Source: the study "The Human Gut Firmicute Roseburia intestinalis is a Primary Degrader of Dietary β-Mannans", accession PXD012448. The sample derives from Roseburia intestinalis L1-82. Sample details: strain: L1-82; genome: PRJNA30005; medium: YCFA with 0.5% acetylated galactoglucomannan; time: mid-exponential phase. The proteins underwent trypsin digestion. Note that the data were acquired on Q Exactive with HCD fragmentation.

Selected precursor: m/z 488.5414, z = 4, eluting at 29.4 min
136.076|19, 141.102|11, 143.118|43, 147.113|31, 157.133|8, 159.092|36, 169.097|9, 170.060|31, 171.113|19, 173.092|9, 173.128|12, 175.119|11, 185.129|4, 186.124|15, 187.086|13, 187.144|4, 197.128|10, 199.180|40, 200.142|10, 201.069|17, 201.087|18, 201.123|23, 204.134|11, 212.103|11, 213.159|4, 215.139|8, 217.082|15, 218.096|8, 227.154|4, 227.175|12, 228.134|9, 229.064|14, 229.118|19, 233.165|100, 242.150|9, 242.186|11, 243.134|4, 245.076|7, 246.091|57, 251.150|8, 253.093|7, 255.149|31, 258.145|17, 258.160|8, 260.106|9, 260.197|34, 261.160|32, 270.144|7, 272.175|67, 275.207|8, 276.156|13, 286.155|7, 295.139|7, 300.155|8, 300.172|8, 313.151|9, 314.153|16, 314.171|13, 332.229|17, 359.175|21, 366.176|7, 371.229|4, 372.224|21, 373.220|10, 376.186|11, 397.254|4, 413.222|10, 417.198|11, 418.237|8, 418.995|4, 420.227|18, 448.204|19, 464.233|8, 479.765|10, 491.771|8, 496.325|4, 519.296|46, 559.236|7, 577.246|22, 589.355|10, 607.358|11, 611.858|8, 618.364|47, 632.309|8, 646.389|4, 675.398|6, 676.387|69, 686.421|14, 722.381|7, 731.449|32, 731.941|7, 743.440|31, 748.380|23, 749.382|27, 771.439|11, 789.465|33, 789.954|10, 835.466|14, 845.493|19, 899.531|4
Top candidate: IFLDLKLHDIPNTVK(cam)K (possible, 60%); or IFLDLKLHDIPNTVKK(cam) (unlikely, 10%)
Same sequence; the site is what is uncertain.
Labelled peaks for the leading candidate: y1 = 147.113; a2 = 233.165; y4-NH3²⁺ = 258.160; b2 = 261.160; y2 = 332.229; y6²⁺ = 372.224; y5 = 646.389; y11²⁺ = 675.398; y12²⁺ = 731.941; y6 = 743.440